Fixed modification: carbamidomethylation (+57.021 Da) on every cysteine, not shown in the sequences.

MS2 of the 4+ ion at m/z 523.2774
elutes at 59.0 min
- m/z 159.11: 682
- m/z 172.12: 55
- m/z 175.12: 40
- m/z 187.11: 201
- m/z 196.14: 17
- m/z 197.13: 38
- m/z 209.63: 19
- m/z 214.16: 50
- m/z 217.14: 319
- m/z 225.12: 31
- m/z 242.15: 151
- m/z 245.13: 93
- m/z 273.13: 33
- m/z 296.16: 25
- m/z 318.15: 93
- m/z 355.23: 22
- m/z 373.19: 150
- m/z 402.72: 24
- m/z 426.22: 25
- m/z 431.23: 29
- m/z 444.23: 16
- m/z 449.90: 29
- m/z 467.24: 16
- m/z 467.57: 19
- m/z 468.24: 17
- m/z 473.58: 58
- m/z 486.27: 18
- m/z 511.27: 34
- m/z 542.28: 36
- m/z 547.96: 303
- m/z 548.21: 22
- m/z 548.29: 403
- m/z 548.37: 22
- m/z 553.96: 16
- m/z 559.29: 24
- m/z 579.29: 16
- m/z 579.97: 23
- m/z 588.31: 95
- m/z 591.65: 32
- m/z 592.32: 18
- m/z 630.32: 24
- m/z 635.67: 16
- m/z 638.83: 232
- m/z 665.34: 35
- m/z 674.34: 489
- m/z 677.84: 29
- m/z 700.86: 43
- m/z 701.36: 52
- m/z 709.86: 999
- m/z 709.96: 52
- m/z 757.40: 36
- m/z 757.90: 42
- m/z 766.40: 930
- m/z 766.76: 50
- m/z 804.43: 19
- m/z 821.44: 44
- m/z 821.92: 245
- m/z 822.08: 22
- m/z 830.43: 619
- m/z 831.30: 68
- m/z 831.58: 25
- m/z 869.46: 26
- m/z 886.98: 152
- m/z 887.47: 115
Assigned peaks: 175.12 = y1 | 209.63 = y3²⁺ | 804.43 = y6 | 402.72 = y6²⁺ | 467.24 = y7²⁺ | 588.31 = y9²⁺ | 638.83 = y10²⁺ | 426.22 = y10³⁺ | 674.34 = y11²⁺ | 449.90 = y11³⁺ | 709.86 = y12²⁺ | 473.58 = y12³⁺ | 766.40 = y13²⁺ | 511.27 = y13³⁺ | 830.43 = y14²⁺ | 553.96 = y14³⁺ | 886.98 = y15²⁺ | 591.65 = y15³⁺ | 187.11 = b2 | 318.15 = b3 | 431.23 = b4 | 559.29 = b5 | 579.29 = y9-H2O²⁺ | 630.32 = y10-NH3²⁺ | 665.34 = y11-H2O²⁺ | 700.86 = y12-H2O²⁺ | 701.36 = y12-NH3²⁺ | 757.40 = y13-H2O²⁺ | 757.90 = y13-NH3²⁺ | 821.44 = y14-H2O²⁺ | 821.92 = y14-NH3²⁺ | 159.11 = a2 | 214.16 = int. LQ-CO | 217.14 = int. ML-CO | 242.15 = int. LQ | 245.13 = int. ML | 355.23 = int. LQI | 373.19 = int. MLQ | 486.27 = int. MLQI
Rank 1: SVMLQIAATELEKEESRR 99%
PTMs: none
Calculated monoisotopic mass: 2089.0838 Da
Mass error: -1.6 ppm
Explained intensity: 81%
Bonds covered: 12 of 17
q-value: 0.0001
Source protein: Troponin I, fast skeletal muscle (Tnni2, P13412)
Taxon: Mus musculus
Observed mass: 2089.080 Da
Order not fixed by the main ion series: S1-V2, E10-L11, K13-E15, S16-R17

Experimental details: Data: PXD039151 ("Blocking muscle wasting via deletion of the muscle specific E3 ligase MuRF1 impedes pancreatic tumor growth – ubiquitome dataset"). Taxonomy: Mus musculus. The study asks whether the muscle-specific E3 ubiquitin ligase MuRF1 is required for muscle wasting caused by pancreatic cancer. Wild-type and MuRF1 knockout mice received orthotopic KPC pancreatic tumor cells or saline (sham), and tibialis anterior muscles were collected over tumor progression. This dataset covers the ubiquitinome, measured on pooled muscle samples per group. Sample conditions: material: tibialis anterior muscle (pooled); extract: diGly (K-ε-GG) ubiquitin remnant peptide enrichment. The protease here was trypsin. For these measurements the instrument was Orbitrap Fusion Lumos and fragmentation was done by HCD.